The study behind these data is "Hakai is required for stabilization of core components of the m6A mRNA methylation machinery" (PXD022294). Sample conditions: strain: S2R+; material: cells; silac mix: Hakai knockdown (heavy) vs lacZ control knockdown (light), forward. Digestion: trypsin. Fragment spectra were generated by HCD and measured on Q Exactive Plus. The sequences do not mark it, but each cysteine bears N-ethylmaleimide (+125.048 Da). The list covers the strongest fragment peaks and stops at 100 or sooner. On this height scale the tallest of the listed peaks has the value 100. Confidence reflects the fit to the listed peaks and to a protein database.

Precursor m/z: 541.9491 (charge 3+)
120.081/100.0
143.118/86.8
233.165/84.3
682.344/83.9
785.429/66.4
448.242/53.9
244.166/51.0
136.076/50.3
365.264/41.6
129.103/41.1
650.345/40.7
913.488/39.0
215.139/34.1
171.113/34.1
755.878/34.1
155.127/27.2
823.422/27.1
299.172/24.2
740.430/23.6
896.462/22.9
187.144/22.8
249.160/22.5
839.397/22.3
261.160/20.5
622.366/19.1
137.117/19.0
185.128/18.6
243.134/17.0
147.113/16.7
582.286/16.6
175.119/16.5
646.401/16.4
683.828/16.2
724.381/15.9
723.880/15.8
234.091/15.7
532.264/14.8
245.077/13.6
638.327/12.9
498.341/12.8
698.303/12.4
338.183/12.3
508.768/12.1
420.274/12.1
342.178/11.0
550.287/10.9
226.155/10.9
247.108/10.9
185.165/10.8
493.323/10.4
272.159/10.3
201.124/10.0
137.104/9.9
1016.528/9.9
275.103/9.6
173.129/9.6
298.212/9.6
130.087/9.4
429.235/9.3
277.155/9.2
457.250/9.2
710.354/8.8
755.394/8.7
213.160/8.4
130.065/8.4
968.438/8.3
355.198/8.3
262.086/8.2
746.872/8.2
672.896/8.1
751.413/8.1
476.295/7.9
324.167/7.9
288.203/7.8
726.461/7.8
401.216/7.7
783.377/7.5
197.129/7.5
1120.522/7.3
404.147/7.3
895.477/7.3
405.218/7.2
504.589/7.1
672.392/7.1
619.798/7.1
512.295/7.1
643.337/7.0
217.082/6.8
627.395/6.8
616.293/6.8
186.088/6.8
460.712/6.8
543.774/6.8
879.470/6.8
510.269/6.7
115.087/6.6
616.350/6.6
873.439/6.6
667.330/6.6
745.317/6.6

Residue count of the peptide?
13 residues in total.

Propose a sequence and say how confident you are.
LFSLM(ox)HQIHQEPK - 99%

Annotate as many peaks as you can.
y1 +K at 147.113; y2 +P at 244.166; y5 +HQE at 638.327; y6 +I at 751.413; y7 +Q at 879.470; y8 +H at 1016.528; y8++ at 508.768; y9++ +M(ox) at 582.286; y11++ +SL at 682.344; y12++ +F at 755.878; b2 +LF at 261.160; y1-H2O at 129.103; y1-NH3 at 130.087; y2-H2O at 226.155; y3-H2O at 355.198; y9-CH4SO++ at 550.287; y11-CH4SO++ at 650.345; y12-CH4SO++ at 723.880; y12-H2O++ at 746.872; a2 at 233.165; Imm-F at 120.081; y12-CH4SO++ isotope at 724.381

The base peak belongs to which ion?
That's Imm-F at m/z 120.081, in other words the immonium ion of phenylalanine.